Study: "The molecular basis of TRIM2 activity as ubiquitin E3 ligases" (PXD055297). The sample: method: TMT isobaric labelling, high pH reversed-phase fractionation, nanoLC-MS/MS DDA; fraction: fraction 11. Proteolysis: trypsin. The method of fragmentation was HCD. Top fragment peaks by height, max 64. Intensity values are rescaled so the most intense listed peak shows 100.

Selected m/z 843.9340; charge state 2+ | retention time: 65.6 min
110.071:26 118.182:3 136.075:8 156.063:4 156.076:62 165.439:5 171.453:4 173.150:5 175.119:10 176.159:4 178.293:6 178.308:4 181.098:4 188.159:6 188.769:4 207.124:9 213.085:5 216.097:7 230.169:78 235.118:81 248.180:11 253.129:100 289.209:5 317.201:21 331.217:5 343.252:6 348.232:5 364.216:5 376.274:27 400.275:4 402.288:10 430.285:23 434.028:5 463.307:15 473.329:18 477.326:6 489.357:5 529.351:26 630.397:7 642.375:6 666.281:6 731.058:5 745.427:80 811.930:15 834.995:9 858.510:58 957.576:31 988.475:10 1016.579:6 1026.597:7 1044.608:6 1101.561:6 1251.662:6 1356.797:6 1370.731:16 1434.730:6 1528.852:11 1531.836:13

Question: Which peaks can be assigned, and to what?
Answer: 156.076 -> y1, 253.129 -> y2, 317.201 -> b1, 430.285 -> b2, 529.351 -> b3, 630.397 -> b4, 745.427 -> b5, 858.510 -> b6, 957.576 -> b7, 1044.608 -> b8, 1434.730 -> b11, 235.118 -> y2-H2O, 666.281 -> y6-CH4SO, 1026.597 -> b8-H2O, 1370.731 -> b11-CH4SO, 289.209 -> a1, 402.288 -> a2, 811.930 -> p-CH4SO 2+, 213.085 -> DP internal, 216.097 -> SQ internal, 110.071 -> imm(H), 230.169 -> intact tag

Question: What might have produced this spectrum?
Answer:
1. (tmt)-SIVTDLVSQM(ox)DPH	firm, 99%